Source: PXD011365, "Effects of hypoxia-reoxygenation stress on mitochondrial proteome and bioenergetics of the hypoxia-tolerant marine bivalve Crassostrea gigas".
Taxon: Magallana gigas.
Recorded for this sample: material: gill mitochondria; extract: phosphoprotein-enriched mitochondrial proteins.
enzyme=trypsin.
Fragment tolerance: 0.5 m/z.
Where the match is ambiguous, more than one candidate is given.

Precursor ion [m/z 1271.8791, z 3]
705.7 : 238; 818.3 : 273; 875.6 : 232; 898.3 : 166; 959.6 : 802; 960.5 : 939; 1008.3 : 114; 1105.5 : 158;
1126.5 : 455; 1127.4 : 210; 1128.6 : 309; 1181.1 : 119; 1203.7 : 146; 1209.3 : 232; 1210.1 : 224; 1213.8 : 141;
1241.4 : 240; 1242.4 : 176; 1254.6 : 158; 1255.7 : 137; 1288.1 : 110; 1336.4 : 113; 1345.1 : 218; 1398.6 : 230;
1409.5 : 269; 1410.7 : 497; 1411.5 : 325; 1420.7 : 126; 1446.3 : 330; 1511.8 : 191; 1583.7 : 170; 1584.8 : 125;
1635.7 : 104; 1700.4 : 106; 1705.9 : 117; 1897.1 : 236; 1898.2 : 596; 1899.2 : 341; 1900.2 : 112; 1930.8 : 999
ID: AAPPADQAAMDTQEGEGQQPADPQPADPAVEEQGMEH [weak]
What each peak is: y18^2 at 959.6, y10 at 1126.5, y10 iso1 at 1127.4, y23^2 at 1209.3, y11 at 1241.4, y11 iso1 at 1242.4, y13 at 1409.5, b16 at 1583.7, b16 iso1 at 1584.8